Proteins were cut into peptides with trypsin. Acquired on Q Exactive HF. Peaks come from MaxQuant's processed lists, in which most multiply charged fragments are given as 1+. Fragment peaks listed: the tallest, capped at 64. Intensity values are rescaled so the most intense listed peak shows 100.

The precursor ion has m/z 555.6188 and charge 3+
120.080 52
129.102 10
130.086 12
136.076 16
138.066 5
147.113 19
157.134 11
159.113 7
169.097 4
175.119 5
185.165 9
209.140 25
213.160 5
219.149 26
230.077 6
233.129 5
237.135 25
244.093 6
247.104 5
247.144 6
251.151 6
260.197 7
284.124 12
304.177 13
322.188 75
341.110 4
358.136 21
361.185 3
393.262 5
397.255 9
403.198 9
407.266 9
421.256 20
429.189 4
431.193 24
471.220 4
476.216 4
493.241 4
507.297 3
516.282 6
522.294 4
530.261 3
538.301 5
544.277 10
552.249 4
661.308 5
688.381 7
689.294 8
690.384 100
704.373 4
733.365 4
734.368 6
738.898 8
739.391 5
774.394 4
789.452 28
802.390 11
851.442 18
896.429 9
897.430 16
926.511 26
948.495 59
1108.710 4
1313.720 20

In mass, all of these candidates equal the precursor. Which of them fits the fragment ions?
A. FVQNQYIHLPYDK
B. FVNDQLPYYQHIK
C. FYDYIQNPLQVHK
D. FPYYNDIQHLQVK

(B)

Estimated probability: 99%
Assignments: y7+ at 948.50; F immonium at 120.08; a2+ at 219.15; internal NDQ at 358.14; y1+ at 147.11; y6+ at 851.44; Y immonium at 136.08; y1-NH3+ at 130.09; internal PYYQHI at 802.39; y1-H2O+ at 129.10; y3+ at 397.26; y5+ at 688.38; y2+ at 260.20; b2+ at 247.14; internal NDQL at 471.22; b4+ at 476.22; internal YQH at 429.19; internal PYYQ at 552.25; b3+ at 361.19